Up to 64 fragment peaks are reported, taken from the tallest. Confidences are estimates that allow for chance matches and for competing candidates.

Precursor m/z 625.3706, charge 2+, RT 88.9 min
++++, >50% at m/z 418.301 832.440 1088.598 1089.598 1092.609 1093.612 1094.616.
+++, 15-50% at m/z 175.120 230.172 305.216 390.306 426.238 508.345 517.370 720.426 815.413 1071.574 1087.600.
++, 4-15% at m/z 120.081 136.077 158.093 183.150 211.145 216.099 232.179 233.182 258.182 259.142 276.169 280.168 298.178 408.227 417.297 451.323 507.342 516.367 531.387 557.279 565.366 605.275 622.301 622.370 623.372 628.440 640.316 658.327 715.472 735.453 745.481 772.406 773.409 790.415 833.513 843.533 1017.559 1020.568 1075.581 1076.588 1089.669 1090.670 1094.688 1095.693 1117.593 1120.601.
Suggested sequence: (+304.21)-IPLSQMTR 0.99
Monoisotopic mass: 1248.7185 Da
Bond coverage: 6 of 7
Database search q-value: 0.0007
Protein: Selenoprotein M (Selenom, Q8VHC3)
Location: 95-102
Measured neutral mass: 1248.727 Da
Stretches of unproven order: P2-L3
Fragment matches: y7 at 832.440, b1 at 418.301, a1 at 390.306, y1 at 175.120, tag ion at 305.216, y7-NH3 at 815.413, int(PLSQ) at 426.238, b3 at 628.440, int(PLSQM) at 557.279, int(PLS) at 298.178, y2-NH3 at 259.142, y1-NH3 at 158.093, y2 at 276.169, b4 at 715.472, y5 at 622.301, y5-NH3 at 605.275, int(PLSQMT) at 658.327, int(PLS-H2O) at 280.168, b5 at 843.533

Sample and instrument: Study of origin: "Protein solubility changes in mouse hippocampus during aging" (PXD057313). Species of origin: Mus musculus. Experimental condition: run type: fraction series; material: hippocampus; fraction: 8. Digestion enzyme: trypsin. Instrument used: Orbitrap Exploris 480. Fragmentation used: HCD.